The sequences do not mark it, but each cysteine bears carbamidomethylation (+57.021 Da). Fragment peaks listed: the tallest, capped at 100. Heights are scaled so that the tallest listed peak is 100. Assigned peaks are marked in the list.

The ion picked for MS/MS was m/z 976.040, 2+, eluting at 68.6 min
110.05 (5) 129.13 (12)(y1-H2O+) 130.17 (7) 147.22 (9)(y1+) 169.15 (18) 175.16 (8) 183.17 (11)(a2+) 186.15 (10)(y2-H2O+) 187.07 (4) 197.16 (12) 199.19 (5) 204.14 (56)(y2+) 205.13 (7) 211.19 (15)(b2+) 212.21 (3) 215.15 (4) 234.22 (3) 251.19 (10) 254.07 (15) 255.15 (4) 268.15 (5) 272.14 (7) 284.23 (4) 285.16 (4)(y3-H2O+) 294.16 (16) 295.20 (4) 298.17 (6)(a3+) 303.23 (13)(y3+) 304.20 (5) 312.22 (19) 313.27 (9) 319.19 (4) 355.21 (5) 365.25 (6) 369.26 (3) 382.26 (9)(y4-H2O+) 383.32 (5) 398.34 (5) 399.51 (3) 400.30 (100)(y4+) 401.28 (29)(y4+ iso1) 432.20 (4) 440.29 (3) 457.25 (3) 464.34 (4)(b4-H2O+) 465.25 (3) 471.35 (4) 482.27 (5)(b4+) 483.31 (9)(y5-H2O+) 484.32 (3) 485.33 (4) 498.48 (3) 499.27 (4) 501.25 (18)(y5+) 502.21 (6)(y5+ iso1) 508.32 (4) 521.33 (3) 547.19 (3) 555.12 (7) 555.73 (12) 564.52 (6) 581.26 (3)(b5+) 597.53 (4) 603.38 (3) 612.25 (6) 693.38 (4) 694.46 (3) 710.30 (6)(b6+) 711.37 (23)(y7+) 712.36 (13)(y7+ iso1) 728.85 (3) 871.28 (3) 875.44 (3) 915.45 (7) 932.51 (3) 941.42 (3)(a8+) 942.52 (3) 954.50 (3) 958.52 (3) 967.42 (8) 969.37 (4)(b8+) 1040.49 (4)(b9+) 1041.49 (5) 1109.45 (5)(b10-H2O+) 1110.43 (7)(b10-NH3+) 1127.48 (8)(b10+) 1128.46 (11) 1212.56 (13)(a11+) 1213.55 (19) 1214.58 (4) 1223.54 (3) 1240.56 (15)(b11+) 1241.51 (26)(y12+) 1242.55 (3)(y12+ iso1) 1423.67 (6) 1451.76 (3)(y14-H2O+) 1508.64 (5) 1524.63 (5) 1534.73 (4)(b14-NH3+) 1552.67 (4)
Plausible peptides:
- LPDRVECVASLPLTPVGK	0.99
Molecular formula: C86H147N23O26S
Theoretical neutral mass: 1950.0608 Da
Intensity explained: 54%
Neutral mass: 1950.065 Da

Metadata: The sample was taken from Salmonella phage SPN3US. Conditions of this sample: material: cells; medium: M9CA medium with glucose. Proteolytic enzyme: trypsin. The instrument was Orbitrap Fusion Lumos. Low-resolution MS/MS; allow 0.5 m/z on fragment masses.